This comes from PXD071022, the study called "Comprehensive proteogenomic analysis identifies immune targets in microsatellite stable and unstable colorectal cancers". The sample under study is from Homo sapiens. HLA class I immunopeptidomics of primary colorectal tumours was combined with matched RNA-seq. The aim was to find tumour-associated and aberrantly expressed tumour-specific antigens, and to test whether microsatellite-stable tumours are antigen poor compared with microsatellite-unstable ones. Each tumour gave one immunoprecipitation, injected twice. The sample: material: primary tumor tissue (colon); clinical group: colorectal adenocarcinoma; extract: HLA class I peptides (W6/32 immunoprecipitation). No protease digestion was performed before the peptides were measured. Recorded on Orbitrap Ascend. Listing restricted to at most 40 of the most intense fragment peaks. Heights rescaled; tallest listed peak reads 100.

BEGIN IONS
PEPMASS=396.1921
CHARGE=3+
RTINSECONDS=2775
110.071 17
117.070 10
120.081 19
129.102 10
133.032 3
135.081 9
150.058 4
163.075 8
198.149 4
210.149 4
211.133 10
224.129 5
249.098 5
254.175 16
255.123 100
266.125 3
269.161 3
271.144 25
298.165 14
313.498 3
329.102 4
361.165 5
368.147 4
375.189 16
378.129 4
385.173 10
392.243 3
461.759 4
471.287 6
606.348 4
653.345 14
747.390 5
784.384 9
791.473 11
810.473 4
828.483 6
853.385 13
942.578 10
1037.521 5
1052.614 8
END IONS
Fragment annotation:
150.058 → y1
653.345 → y5
784.384 → y6
266.125 → b2
853.385 → b6
249.098 → b2-NH3
385.173 → b3-H2O
375.189 → a3
110.071 → imm(H)
Candidate: HQHMYRLAM, probability 0.99
PTMs: none | Theoretical neutral mass: 1185.5536 Da | Precursor error: +0.8 ppm | Matched intensity: 22%